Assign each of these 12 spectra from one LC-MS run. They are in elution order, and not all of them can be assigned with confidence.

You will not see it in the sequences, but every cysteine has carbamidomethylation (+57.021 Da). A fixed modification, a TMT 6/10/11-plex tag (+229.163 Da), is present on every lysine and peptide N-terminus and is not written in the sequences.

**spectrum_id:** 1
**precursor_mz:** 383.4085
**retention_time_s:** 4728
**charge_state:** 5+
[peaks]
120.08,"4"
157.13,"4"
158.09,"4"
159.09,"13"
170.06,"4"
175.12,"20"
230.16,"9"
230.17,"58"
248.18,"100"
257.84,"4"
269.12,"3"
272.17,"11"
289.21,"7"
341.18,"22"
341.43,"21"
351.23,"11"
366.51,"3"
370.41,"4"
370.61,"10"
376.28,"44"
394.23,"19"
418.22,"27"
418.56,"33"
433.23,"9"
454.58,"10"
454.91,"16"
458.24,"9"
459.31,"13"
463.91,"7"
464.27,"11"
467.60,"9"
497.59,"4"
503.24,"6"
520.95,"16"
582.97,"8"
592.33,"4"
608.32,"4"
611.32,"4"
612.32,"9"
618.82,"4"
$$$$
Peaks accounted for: -
Top candidate: not identified

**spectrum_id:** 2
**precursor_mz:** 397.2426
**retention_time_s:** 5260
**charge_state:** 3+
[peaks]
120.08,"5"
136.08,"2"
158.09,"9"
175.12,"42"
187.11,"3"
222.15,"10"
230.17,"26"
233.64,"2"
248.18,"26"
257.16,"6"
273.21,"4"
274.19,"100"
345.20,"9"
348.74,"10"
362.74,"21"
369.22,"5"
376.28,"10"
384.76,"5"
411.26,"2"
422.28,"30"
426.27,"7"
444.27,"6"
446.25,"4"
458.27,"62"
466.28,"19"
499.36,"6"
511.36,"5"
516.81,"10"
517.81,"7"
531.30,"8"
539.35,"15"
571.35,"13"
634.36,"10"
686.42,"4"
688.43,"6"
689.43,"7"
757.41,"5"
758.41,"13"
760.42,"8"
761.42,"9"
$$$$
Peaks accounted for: -
Top candidate: unidentified

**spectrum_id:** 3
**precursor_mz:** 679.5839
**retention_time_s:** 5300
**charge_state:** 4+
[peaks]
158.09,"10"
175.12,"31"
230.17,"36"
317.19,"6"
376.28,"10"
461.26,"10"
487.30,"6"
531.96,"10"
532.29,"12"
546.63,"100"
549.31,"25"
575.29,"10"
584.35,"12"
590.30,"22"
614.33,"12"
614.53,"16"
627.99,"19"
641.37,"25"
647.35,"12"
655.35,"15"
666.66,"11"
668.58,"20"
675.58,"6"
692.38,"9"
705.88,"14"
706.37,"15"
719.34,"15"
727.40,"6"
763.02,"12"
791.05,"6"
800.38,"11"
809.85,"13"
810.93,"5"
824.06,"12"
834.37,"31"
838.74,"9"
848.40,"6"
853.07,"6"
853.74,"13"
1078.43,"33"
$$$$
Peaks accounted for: y1 +R (175.12); y3 +AA (317.19); y5 +GL (487.30); y6 +P (584.35); y7 +G (641.37); y11++ (549.31); y13++ +PD (655.35); y14++ +T (705.88); y16+++ +AR (546.63); y18+++ +ED (627.99); b3 +GSS (461.26); b4 +E (590.30); b5 +E (719.34); b6 +D (834.37); b8 +ED (1078.43); b13++ (809.85); b21+++ (800.38); b22+++ +A (824.06); y1-NH3 (158.09); y16-NH3++ (810.93); tag ion (230.17); y14++ M+1 (706.37)
Top candidate: GSSEEDEDARTPDRATQGPGLAAR, probability 99%

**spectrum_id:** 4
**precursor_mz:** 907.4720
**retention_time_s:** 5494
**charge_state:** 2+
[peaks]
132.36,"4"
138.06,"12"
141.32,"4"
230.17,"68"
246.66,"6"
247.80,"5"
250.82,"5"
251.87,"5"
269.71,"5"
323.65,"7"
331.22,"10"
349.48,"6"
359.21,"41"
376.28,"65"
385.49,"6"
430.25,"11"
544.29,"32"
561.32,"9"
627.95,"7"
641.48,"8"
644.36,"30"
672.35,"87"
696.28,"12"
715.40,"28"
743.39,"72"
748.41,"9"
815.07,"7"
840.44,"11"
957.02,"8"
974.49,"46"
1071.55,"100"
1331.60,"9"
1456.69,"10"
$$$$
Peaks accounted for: y1 +K (376.28); y4 +EQD (748.41); y6 +PE (974.49); y7 +P (1071.55); b1 +E (359.21); b2 +A (430.25); b3 +N (544.29); b4 +Q (672.35); b5 +A (743.39); b6 +P (840.44); a1 (331.22); a4 (644.36); a5 (715.40); int(PPEEQD) (696.28); tag ion (230.17)
Top candidate: EANQAPPEEQDK, probability 99%

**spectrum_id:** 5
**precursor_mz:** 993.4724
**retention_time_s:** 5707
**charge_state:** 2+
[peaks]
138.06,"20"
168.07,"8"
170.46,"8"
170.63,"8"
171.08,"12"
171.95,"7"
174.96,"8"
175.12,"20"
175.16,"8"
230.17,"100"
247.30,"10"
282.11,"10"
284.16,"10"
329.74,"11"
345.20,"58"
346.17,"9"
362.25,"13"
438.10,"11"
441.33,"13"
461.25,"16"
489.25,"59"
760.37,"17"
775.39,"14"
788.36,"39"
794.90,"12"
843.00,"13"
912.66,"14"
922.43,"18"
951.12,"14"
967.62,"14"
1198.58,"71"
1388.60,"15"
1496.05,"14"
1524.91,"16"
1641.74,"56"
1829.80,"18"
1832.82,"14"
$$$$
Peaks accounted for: -
Top candidate: none found

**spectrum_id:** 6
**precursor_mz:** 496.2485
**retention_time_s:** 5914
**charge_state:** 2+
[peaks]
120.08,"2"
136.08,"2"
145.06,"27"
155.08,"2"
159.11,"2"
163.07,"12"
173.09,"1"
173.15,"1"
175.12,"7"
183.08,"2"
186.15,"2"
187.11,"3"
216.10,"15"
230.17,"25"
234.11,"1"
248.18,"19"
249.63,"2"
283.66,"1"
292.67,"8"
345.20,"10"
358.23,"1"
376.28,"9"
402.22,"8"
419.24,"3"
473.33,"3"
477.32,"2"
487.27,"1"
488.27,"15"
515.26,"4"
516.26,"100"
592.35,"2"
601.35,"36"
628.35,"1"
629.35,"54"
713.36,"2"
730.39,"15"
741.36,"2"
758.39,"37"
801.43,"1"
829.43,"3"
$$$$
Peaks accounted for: y2 +GS (163.07); y3 +A (234.11); b1 +D (345.20); b2 +G (402.22); b3 +N (516.26); b4 +L (629.35); b5 +E (758.39); b6 +A (829.43); y2-H2O (145.06); y3-H2O (216.10); b5-NH3 (741.36); a3 (488.27); a4 (601.35); a5 (730.39); a6 (801.43); tag ion (230.17)
Top candidate: DGNLEAGS, probability 99%

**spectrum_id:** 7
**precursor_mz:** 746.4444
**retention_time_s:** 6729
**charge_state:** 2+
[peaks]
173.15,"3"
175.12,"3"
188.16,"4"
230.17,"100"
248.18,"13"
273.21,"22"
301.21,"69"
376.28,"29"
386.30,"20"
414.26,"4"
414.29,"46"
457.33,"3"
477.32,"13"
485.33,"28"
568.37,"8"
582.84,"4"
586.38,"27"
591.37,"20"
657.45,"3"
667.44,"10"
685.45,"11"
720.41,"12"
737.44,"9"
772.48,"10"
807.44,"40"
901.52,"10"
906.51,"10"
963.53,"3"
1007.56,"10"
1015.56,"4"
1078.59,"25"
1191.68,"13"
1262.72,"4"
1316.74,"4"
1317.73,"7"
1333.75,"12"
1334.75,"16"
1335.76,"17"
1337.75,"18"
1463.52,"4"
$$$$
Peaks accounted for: y1 +K (376.28); y2 +T (477.32); y3 +N (591.37); y4 +E (720.41); y5 +S (807.44); y6 +V (906.51); y7 +T (1007.56); y8 +A (1078.59); y9 +I (1191.68); b1 +A (301.21); b2 +I (414.29); b3 +A (485.33); b4 +T (586.38); b5 +V (685.45); b6 +S (772.48); b7 +E (901.52); b8 +N (1015.56); b4-H2O (568.37); b5-H2O (667.44); a1 (273.21); a2 (386.30); a3 (457.33); a5 (657.45); prec-H2O++ (737.44); tag ion (230.17)
Top candidate: AIATVSENTK, probability 99%

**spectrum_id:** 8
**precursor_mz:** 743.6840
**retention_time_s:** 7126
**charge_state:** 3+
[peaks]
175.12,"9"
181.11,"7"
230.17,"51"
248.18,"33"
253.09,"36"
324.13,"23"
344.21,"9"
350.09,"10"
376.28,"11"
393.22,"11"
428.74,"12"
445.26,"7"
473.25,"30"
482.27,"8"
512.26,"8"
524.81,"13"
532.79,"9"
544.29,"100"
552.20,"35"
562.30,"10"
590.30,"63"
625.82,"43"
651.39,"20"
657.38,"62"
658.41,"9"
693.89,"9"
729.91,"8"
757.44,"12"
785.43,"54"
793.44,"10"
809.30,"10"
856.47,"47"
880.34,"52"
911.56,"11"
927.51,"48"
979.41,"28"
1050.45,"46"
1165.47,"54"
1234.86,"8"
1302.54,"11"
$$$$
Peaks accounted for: -
Top candidate: unknown

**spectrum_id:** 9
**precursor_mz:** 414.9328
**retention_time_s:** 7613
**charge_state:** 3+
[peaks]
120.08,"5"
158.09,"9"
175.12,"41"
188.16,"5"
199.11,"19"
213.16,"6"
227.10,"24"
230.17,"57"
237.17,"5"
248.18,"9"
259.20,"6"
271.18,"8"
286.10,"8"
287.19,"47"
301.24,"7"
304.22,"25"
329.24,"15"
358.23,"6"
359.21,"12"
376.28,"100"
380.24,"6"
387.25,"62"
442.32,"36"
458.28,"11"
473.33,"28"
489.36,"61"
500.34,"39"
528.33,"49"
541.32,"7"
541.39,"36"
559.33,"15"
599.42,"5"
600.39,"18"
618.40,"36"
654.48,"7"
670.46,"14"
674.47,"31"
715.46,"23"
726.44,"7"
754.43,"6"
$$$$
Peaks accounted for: y1 +K (376.28); y2 +I (489.36); y3 +E (618.40); y4 +P (715.46); y4++ (358.23); b1 +G (287.19); b3 +QI (528.33); b5 +PE (754.43); y3-H2O (600.39); a1 (259.20); a2 (387.25); a3 (500.34); a5 (726.44); int(PE-CO) (199.11); int(PE) (227.10); tag ion (230.17)
Top candidate: GQIPEIK, probability 85%

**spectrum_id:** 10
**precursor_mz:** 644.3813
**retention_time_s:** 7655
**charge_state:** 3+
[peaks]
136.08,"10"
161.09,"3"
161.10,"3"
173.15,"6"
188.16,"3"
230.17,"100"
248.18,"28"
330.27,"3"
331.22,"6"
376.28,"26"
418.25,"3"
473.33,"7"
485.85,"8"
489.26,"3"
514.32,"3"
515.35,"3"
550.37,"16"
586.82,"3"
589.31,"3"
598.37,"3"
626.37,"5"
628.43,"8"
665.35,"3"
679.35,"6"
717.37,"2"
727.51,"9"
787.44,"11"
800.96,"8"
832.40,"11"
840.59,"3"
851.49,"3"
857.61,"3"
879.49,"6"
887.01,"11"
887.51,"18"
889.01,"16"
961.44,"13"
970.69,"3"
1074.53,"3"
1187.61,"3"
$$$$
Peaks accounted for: y1 +K (376.28); y5 (857.61); y6 +I (970.69); y6++ (485.85); y7++ +E (550.37); y12++ (800.96); b1 +T (331.22); b2 +S (418.25); b4 +GN (589.31); b5 +Q (717.37); b6 +D (832.40); b7 +E (961.44); b8 +I (1074.53); b9 +L (1187.61); y2-NH3 (515.35); y3-NH3 (628.43); y4-NH3 (727.51); y5-NH3 (840.59); tag ion (230.17)
Top candidate: TSGNQDEILVIRK, probability 99%

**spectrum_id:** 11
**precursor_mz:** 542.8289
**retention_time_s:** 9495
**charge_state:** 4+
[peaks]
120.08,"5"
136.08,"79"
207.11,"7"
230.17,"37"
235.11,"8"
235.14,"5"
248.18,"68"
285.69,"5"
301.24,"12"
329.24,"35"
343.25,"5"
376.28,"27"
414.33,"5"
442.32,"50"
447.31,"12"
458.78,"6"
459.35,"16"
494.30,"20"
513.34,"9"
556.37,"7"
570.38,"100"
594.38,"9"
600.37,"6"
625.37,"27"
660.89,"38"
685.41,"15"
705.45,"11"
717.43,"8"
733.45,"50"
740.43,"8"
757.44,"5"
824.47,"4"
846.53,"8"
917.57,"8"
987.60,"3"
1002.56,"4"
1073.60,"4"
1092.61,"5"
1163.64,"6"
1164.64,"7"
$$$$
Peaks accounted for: -
Top candidate: no confident match

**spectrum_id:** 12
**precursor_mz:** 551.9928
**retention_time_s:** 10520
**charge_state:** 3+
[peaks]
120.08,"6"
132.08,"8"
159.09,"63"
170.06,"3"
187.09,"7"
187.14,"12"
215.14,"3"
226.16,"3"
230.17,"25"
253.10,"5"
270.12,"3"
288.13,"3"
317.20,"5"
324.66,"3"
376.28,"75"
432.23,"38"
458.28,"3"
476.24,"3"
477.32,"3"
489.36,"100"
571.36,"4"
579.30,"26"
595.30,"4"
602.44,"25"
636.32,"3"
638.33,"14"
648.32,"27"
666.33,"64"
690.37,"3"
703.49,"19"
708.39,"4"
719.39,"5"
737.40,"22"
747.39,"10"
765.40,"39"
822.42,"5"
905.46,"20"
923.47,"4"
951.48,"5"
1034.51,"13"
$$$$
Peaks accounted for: y1 +K (376.28); y2 +L (489.36); y3 +I (602.44); y4 +T (703.49); b1 +S (317.20); b2 +D (432.23); b3 +F (579.30); b4 +S (666.33); b5 +V (765.40); b6 +W (951.48); b4-H2O (648.32); b5-H2O (747.39); b7-H2O (1034.51); a4 (638.33); a5 (737.40); int(TI-CO) (187.14); int(TI) (215.14); int(WT-H2O) (270.12); int(WT) (288.13); F immonium (120.08); W immonium (159.09); tag ion (230.17)
Top candidate: SDFSVWTILK, probability 99%

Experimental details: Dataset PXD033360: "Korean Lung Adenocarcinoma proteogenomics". Taxonomy: Homo sapiens. The peptides result from digestion with trypsin. MS/MS on Q Exactive, fragmentation by HCD.